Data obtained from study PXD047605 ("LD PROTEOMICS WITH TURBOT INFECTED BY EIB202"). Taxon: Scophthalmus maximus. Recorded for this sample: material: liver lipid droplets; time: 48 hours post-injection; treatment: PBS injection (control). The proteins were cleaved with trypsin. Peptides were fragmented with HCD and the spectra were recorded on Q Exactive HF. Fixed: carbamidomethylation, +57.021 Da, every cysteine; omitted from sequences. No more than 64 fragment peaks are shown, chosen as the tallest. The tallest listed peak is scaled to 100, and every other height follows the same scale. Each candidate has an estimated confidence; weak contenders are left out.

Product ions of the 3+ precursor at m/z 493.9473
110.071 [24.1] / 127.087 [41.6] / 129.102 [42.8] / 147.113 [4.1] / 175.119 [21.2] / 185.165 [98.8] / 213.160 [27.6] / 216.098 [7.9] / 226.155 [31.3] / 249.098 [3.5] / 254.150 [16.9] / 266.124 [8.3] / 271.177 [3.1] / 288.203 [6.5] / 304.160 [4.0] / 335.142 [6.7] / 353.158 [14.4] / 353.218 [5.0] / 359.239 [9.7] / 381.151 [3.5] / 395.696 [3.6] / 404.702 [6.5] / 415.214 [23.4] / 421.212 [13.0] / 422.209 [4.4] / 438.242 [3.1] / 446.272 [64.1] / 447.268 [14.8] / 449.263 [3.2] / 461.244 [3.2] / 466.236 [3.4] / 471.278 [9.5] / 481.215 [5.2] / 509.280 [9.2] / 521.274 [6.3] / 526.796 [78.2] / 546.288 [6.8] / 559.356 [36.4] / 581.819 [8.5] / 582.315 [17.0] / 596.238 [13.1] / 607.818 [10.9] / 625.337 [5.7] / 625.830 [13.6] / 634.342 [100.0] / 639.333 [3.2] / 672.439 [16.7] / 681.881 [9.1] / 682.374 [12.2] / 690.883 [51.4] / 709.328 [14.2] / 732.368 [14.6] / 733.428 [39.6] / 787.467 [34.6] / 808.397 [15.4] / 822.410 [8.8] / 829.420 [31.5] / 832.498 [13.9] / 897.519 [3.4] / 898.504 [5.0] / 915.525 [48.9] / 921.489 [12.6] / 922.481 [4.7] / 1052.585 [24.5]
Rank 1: VLSQHQDLLSAIR (0.99)
Modified residues: none | Calculated monoisotopic mass: 1478.8205 Da | Intensity explained: 66% | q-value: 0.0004 | Termini: one end was not made by the enzyme
Matched peaks: y_11++ (634.34), a_2 (185.17), y_9++ (526.80), y_4 (446.27), y_12++ (690.88), y_8 (915.53), y_5 (559.36), y_7 (787.47), b_2 (213.16), y_9 (1052.59), imm(H) (110.07), y_1 (175.12), y_10-NH3++ (582.32), y_6 (672.44), b_7 (808.40), internal-SQH (353.16), y_11-NH3++ (625.83), y_12-NH3++ (682.37), y_3 (359.24), y_12-H2O++ (681.88), y_10-H2O++ (581.82), internal-QH (266.12), internal-SQ (216.10), y_2 (288.20), b_7++ (404.70), y_11-H2O++ (625.34), internal-SQHQ (481.22), y_8-NH3 (898.50), b_7-H2O++ (395.70), internal-HQD (381.15), y_8-H2O (897.52), b_8++ (461.24), y_8-H2O++ (449.26), y_2-NH3 (271.18)